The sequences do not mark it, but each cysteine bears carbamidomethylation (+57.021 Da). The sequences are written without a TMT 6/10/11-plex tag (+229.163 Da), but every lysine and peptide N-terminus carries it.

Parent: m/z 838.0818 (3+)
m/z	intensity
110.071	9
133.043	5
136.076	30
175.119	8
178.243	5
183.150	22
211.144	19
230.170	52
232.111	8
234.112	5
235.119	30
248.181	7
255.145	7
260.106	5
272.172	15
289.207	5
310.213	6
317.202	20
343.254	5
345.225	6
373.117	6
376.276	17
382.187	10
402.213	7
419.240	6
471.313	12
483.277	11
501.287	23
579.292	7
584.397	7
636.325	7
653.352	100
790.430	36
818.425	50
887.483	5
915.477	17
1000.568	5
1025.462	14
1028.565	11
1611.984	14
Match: SPSPGYPLVCVTPCDPHFPR
Est. probability: 99%
PTMs: only the fixed ones
Elemental formula: C110[13C]4H171N28[15N]O31S2
Monoisotopic mass: 2511.2242 Da
Precursor mass error: -0.2 ppm
Order not fixed by the main ion series: P2-S3, P4-Y6, V9-T12, P13-D15, P16-H17
Fragment ions:
110.071	9	immonium H
133.043	5	immonium C(cam)
136.076	30	immonium Y
175.119	8	y1
178.243	5	n/a
183.150	22	PL-CO internal
211.144	19	PL internal
230.170	52	whole tag
232.111	8	VC-CO internal
234.112	5	n/a
235.119	30	PH internal
248.181	7	n/a
255.145	7	y2-NH3
260.106	5	VC internal
272.172	15	y2
289.207	5	a1
310.213	6	PLV internal
317.202	20	b1
343.254	5	n/a
345.225	6	n/a
373.117	6	PCD internal
376.276	17	n/a
382.187	10	PHF internal
402.213	7	y3-NH3
419.240	6	y3
471.313	12	n/a
483.277	11	b3-H2O
501.287	23	b3
579.292	7	n/a
584.397	7	n/a
636.325	7	y5-NH3
653.352	100	y5
790.430	36	a6
818.425	50	b6
887.483	5	a7
915.477	17	b7
1000.568	5	a8
1025.462	14	y8
1028.565	11	b8
1611.984	14	n/a

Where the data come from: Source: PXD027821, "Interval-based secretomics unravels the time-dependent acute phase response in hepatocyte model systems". Biological source: Homo sapiens. Recorded for this sample: material: secretome (cell culture supernatant). The sample was digested using trypsin. The instrument used was Q Exactive.